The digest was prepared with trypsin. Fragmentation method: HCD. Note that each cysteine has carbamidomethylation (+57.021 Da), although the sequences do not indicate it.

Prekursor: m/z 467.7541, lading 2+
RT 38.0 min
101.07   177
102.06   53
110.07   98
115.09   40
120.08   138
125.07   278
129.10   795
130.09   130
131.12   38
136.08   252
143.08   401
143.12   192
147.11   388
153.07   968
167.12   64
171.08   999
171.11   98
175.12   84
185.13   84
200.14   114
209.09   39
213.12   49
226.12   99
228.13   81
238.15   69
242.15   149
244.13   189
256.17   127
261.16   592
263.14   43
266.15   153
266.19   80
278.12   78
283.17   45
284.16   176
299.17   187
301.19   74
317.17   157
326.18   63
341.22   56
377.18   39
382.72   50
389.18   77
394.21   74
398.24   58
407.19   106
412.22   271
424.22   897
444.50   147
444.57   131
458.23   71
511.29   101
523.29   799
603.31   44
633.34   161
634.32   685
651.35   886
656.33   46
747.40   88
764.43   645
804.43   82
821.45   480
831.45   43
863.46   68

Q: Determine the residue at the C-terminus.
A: Lysine, symbol K.

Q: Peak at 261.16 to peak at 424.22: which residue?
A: Between the peaks lies a gap of 163.06, matching tyrosine (Y), for which the residue mass is 163.06.

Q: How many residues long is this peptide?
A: Residue count: 8.

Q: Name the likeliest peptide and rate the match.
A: [Acetyl]-AGLQVYNK [0.99]

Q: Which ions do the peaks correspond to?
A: 101.07: imm. Q, 129.10: y(1)-H2O, 130.09: y(1)-NH3, 136.08: imm. Y, 143.08: a(2), 143.12: internal-GL-CO, 147.11: y(1), 153.07: b(2)-H2O, 171.08: b(2), 171.11: internal-GL, 200.14: internal-QV-CO, 228.13: internal-QV, 242.15: internal-LQ, 244.13: y(2)-NH3, 256.17: a(3), 261.16: y(2), 263.14: internal-VY, 266.15: b(3)-H2O, 278.12: internal-YN, 284.16: b(3), 299.17: internal-GLQ, 326.18: y(5)^2, 341.22: internal-LQV, 377.18: internal-VYN, 382.72: y(6)^2, 394.21: b(4)-H2O, 398.24: internal-GLQV, 407.19: y(3)-NH3, 412.22: b(4), 424.22: y(3), 511.29: b(5), 523.29: y(4), 634.32: y(5)-NH3, 651.35: y(5), 656.33: b(6)-H2O, 747.40: y(6)-NH3, 764.43: y(6), 804.43: y(7)-NH3, 821.45: y(7)

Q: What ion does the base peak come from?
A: m/z 171.08 is identified as b(2), representing the first 2 residues (AG), charge 1+.

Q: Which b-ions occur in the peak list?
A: b2, b3, b4 and b5.